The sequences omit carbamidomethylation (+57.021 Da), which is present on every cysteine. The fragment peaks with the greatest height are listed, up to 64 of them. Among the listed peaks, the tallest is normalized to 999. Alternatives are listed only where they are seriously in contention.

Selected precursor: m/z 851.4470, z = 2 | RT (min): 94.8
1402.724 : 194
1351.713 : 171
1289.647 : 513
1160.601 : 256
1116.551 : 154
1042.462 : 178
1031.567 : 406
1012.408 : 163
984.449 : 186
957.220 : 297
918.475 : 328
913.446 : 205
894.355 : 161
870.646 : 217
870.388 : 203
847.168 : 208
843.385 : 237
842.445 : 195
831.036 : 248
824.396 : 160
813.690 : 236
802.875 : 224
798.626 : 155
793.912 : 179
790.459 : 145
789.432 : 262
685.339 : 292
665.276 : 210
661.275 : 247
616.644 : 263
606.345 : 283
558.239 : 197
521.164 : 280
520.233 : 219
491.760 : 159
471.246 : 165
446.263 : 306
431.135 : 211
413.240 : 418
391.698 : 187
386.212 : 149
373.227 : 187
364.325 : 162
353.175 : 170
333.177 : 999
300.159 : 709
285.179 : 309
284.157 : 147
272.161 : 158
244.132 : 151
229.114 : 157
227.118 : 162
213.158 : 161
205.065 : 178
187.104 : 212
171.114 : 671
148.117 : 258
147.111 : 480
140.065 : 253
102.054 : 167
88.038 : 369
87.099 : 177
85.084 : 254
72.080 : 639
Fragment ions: y1 (147.111) | y3 (333.177) | y4 (446.263) | y7 (789.432) | y8 (918.475) | y9 (1031.567) | y10 (1160.601) | y11 (1289.647) | y12 (1402.724) | b2 (171.114) | b3 (300.159) | b4 (413.240) | b8 (913.446) | y7-H2O^2 (386.212) | b12-H2O (1351.713) | a3 (272.161) | p-H2O^2 (842.445) | internal-ELLN(deam) (471.246) | immonium V (72.080) | immonium E (102.054)
Candidate sequences:
- VAELEELETELLN(deam)AK (probable, 90%)
Modified residues: deamidation on N13
Formula: C74H124N16O29
Error: +4.4 ppm
Cleavages seen: 10 of 14
Measured neutral mass: 1700.879 Da
Stretches of unproven order: V1-A2, T9-L11, N13-A14

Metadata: Source organism: Haloferax mediterranei ATCC 33500. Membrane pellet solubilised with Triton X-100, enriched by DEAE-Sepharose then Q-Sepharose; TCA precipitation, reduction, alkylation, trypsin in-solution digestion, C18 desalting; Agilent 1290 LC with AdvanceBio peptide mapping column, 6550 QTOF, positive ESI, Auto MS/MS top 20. Conditions of this sample: strain: R-4 (ATCC 33500); material: membrane fraction (detergent micelles); genotype: wild type; treatment: anaerobic with 50 mM nitrate (denitrifying); time: 6 days anaerobic incubation; medium: 20% salt water with 0.5% yeast extract; extract: Triton X-100 solubilised membrane proteins; method: reversed-phase peptide LC, positive ESI QTOF, Auto MS/MS. The proteins were cleaved with trypsin. The fragments were produced by CID.